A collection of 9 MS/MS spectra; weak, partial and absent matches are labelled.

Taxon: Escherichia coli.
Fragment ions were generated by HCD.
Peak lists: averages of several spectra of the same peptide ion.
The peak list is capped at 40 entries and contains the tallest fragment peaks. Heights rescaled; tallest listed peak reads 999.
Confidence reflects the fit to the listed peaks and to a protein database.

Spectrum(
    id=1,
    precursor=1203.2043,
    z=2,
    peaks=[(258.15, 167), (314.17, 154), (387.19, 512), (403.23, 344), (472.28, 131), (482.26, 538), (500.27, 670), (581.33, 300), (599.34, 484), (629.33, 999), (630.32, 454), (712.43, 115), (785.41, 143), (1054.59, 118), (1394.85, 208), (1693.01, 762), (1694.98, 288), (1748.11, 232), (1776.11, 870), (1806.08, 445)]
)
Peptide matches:
- SVAELVIGELLLLLRGVPEAN[Deamidated]AK | 0.90
Molecular formula: C109H189N27O33
Fragment matches: 1776.11 -> b17 | 500.27 -> b5 | 482.26 -> b5-H2O | 387.19 -> b4 | 599.34 -> b6 | 630.32 -> y6 | 581.33 -> b6-H2O | 1748.11 -> a17 | 1394.85 -> y13 | 258.15 -> b3 | 314.17 -> int(AEL) | 472.28 -> a5 | 712.43 -> b7

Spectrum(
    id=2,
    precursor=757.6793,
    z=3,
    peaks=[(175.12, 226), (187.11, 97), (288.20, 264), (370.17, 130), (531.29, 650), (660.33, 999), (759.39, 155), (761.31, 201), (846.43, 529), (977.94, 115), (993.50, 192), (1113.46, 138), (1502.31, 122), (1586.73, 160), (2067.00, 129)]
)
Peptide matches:
- TN[Deamidated]NLMADPEGSFFSVEGGEIR | 0.50
- TNN[Deamidated]LMADPEGSFFSVEGGEIR | 0.40
These differ only in where the modification sits.
Fragment matches (first sequence): 660.33 -> y6 | 531.29 -> y5 | 846.43 -> y8 | 288.20 -> y2 | 175.12 -> y1 | 761.31 -> b7 | 993.50 -> y9 | 759.39 -> y7 | 1113.46 -> b11-H2O | 187.11 -> int(SV)

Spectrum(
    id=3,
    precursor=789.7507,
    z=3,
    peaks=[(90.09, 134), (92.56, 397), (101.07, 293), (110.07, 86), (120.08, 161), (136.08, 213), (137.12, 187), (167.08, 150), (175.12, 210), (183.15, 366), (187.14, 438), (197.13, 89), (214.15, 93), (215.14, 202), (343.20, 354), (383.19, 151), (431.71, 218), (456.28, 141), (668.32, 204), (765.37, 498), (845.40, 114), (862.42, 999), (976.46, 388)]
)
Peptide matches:
- TIQLLEGELPSPINPPSGCVFR | 0.90
Molecular formula: C106H171N27O32S
Fragment matches: 862.42 -> y8 | 765.37 -> y7 | 187.14 -> a2 | 976.46 -> y9 | 343.20 -> b3 | 101.07 -> Imm-Q | 431.71 -> y8²⁺ | 175.12 -> y1 | 668.32 -> y6 | 215.14 -> b2 | 120.08 -> Imm-F | 383.19 -> y7²⁺ | 456.28 -> b4 | 845.40 -> y8-NH3 | 197.13 -> b2-H2O

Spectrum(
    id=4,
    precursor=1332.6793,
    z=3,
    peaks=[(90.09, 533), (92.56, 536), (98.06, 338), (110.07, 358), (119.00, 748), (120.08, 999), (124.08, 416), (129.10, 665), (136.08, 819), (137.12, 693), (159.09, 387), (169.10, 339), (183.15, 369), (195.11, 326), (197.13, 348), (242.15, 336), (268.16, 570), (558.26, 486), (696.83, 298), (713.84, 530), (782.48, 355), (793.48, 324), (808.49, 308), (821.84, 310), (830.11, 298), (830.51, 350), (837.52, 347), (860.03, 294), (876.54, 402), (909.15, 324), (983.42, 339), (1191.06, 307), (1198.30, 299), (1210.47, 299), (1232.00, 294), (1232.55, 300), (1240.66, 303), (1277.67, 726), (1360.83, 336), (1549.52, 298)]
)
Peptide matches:
- TCGVLSEDDTFGTITIAEPIGIICGIVPTTNPTSTAIFK | 0.60
- another sequence or form | 0.40
Fragment matches: 120.08 -> Imm-F | 1277.67 -> y12 | 129.10 -> y1-H2O

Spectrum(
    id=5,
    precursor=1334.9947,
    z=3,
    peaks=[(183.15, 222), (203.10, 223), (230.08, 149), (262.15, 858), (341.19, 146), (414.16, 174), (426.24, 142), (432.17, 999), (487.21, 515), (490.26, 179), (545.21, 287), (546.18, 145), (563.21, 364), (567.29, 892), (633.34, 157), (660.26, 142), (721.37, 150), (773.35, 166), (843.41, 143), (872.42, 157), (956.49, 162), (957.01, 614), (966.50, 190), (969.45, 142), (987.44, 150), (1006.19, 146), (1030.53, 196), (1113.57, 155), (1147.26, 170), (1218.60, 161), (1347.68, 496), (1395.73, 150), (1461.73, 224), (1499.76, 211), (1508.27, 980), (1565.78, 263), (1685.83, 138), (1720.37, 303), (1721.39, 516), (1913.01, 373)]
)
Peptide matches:
- TTNDMPIVDPQGFDALN[Deamidated]LFPLQINPHFTNALPEGHK | 0.90
Molecular formula: C181H272N46O55S
Fragment matches: 432.17 -> b4 | 567.29 -> y5 | 957.01 -> y17²⁺ | 1347.68 -> y12 | 1913.01 -> y17 | 563.21 -> b5 | 545.21 -> b5-H2O | 1461.73 -> y13 | 203.10 -> b2 | 1499.76 -> y27-H2O²⁺ | 1030.53 -> y18²⁺ | 966.50 -> y9 | 414.16 -> b4-H2O | 773.35 -> b7 | 872.42 -> b8 | 1113.57 -> y10 | 987.44 -> b9 | 230.08 -> int(ND) | 341.19 -> y3 | 546.18 -> b5-NH3 | 660.26 -> b6 | 1685.83 -> y15-NH3

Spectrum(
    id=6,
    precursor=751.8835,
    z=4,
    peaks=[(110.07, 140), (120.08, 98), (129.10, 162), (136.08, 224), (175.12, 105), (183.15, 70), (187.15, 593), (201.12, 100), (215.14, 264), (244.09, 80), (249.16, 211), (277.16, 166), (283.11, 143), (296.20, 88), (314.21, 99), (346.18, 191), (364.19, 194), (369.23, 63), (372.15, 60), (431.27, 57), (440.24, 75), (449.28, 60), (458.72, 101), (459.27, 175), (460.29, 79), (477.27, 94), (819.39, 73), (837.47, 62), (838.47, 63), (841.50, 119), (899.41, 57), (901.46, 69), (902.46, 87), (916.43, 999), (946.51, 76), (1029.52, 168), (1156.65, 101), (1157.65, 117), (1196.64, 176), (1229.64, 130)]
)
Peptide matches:
- TIIGFGSPN[Deamidated]KAGTHDSHGAPLGDAEIALTR | 0.60
- another sequence or form | 0.40
Fragment matches: 916.43 -> b19-H2O²⁺ | 187.15 -> a2 | 215.14 -> b2 | 110.07 -> Imm-H | 175.12 -> y1 | 120.08 -> Imm-F | 244.09 -> int(GDA) | 460.29 -> y4 | 431.27 -> int(IIGF)

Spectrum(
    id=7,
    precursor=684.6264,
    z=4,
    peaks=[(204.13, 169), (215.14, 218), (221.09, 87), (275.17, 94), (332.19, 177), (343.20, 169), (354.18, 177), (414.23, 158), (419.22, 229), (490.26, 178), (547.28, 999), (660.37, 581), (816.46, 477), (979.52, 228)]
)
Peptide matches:
- TIQALNNVSLHVPAGQIYGVIGASGAGK | 0.90
Molecular formula: C121H199N35O37
Fragment matches: 547.28 -> y7 | 660.37 -> y8 | 816.46 -> y10 | 419.22 -> y5 | 979.52 -> y11 | 215.14 -> b2 | 490.26 -> y6 | 354.18 -> int(PAGQ) | 332.19 -> y4 | 204.13 -> y2 | 343.20 -> b3 | 414.23 -> b4 | 275.17 -> y3 | 221.09 -> int(YG)

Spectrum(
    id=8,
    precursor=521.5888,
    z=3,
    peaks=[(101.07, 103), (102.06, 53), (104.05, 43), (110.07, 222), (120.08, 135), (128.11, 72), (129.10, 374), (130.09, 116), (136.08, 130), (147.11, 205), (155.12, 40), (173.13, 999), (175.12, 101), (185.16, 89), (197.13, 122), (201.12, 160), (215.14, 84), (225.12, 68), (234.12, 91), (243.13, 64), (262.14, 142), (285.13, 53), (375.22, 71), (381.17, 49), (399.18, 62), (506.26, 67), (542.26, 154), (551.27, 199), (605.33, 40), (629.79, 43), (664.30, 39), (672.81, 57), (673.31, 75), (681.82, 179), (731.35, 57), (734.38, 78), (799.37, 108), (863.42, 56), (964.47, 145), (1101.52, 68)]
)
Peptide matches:
- TVNFHTEEVMLDK | 0.99
Molecular formula: C68H107N17O23S
Fragment matches: 173.13 -> a2 | 129.10 -> y1-H2O | 110.07 -> Imm-H | 147.11 -> y1 | 551.27 -> y9²⁺ | 681.82 -> y11²⁺ | 201.12 -> b2 | 542.26 -> y9-H2O²⁺ | 964.47 -> y8 | 262.14 -> y2 | 120.08 -> Imm-F | 130.09 -> y1-NH3 | 734.38 -> y6 | 673.31 -> y11-NH3²⁺ | 375.22 -> y3 | 1101.52 -> y9 | 506.26 -> y4 | 399.18 -> int(NFH) | 672.81 -> y11-H2O²⁺ | 731.35 -> y12²⁺ | 863.42 -> y7 | 102.06 -> Imm-E | 285.13 -> int(FH) | 104.05 -> Imm-M | 605.33 -> y5

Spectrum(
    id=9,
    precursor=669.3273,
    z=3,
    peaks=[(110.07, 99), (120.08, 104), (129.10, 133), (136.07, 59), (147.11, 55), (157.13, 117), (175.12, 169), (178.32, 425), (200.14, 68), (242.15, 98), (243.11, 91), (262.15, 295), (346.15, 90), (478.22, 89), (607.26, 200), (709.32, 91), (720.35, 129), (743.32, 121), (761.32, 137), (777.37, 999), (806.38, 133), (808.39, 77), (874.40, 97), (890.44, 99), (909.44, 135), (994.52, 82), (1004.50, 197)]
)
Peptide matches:
- TGN[Deamidated]TDSLALQNIGLETDSR | 0.99
Molecular formula: C81H136N24O35
Fragment matches: 777.37 -> y7 | 262.15 -> y2 | 607.26 -> y5 | 1004.50 -> y9 | 175.12 -> y1 | 761.32 -> b8 | 720.35 -> y6 | 743.32 -> b8-H2O | 890.44 -> y8 | 242.15 -> int(LQ) | 874.40 -> b9 | 243.11 -> int(QN) | 478.22 -> y4